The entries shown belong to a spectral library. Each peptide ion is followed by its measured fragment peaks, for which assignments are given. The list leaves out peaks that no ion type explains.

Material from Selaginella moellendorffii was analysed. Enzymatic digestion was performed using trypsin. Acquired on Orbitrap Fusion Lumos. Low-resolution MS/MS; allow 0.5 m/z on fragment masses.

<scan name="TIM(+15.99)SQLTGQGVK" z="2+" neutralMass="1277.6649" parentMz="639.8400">
<m_z>303.3 362.3 488.4 533.1 572.6 589.5 590.6 631.1 672.4 690.5 702.6 703.6 791.6 917.7 976.6 1064.8 1065.9 1132.8 1133.7</m_z>
<abundance>73 62 233 515 67 376 95 999 81 47 201 45 104 137 56 250 52 221 59</abundance>
<ion>"y3" "b3" "y5" "y10^2" "y6-17" "y6" "y6 13C" "prec-18^2" "b6-18" "b6" "y7" "y7 13C" "b7" "y9" "b9" "y10" "y10 13C" "b11" "b11 13C"</ion>
</scan>
Assignment confidence: confident, 99%

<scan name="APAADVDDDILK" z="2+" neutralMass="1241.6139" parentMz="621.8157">
<m_z>426.3 427.4 507.5 577.6 586.6 613.2 718.6 817.6 818.6 870.7 932.7 1003.8 1004.7 1074.9</m_z>
<abundance>218 50 38 84 319 371 106 999 334 33 90 121 55 87</abundance>
<ion>"b5" "b5 13C" "b6-18" "y11-18^2" "y11^2" "prec-18^2" "y6" "y7" "y7 13C" "b9" "y8" "y9" "y9 13C" "y10"</ion>
</scan>
Assignment confidence: confident, 99%